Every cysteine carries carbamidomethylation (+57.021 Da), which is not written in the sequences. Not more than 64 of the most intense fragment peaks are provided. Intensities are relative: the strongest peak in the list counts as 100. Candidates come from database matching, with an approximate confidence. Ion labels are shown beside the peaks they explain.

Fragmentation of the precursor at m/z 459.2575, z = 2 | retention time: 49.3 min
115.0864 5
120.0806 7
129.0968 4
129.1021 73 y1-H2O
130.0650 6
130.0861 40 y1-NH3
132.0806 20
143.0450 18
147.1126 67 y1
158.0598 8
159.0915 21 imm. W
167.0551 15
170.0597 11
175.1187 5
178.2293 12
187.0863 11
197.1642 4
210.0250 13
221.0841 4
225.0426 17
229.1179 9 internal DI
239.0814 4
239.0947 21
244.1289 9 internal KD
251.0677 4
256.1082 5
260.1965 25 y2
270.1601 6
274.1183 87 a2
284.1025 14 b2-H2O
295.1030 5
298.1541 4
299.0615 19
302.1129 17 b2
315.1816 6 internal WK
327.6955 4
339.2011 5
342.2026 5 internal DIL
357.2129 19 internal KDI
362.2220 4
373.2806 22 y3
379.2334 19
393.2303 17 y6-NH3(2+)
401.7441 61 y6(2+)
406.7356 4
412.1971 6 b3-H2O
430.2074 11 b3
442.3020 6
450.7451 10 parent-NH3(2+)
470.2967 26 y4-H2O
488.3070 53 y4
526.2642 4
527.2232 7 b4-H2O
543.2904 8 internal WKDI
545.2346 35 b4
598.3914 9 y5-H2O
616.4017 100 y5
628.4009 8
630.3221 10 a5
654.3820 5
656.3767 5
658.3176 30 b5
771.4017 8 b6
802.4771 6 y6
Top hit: DWKDILK, probability 0.99
Modifications: none; Formula: C43H68N10O12; Explained intensity: 73%; Bond coverage: 6 of 6; Measured neutral mass: 916.500 Da

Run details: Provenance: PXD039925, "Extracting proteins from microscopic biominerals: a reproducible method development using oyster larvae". Sample: Magallana hongkongensis. Sample details: material: larval shell; time: larva. The proteins underwent trypsin digestion. Spectra from Orbitrap Fusion Lumos, fragmentation method HCD.